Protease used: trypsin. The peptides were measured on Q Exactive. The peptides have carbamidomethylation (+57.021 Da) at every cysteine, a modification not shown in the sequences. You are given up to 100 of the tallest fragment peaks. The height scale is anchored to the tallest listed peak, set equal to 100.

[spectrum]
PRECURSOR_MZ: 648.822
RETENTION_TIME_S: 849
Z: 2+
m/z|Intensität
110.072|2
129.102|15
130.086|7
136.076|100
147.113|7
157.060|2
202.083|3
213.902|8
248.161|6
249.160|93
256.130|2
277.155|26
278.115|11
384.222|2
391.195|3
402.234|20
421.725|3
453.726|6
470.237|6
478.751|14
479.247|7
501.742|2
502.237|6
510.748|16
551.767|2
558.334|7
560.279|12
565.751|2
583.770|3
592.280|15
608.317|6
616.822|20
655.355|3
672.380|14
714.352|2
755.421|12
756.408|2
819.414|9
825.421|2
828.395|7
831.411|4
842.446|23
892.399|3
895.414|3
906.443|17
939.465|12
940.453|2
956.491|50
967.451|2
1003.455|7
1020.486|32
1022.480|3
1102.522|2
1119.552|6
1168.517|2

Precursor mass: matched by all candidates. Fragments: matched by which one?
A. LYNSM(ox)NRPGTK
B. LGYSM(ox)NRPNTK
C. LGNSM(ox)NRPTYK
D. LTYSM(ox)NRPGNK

Option: A; peptide: LYNSM(ox)NRPGTK. The b and y ion matches total 14 for A, 3 for B, 2 for C and 2 for D.

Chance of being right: 0.99
Explained peaks: y1-H2O 129.10; y1-NH3 130.09; Imm-Y 136.08; y1 147.11; int(NS) 202.08; y2 248.16; a2 249.16; int(PGT) 256.13; b2 277.16; int(YN) 278.12; y4-H2O 384.22; b3 391.20; y4 402.23; y8-CH4SO++ 421.73; y8++ 453.73; y9-CH4SO++ 478.75; y9-H2O++ 501.74; y9-NH3++ 502.24; y9++ 510.75; y5 558.33; y10-CH4SO++ 560.28; y10-NH3++ 583.77; y10++ 592.28; prec-CH4SO++ 616.82; y6-NH3 655.36; y6 672.38; y7-CH4SO 755.42; y7 819.41; b7-CH4SO 831.41; y8-CH4SO 842.45; b7 895.41; y8 906.44; y9-CH4SO 956.49; y9-NH3 1003.46; y9 1020.49; y10-CH4SO 1119.55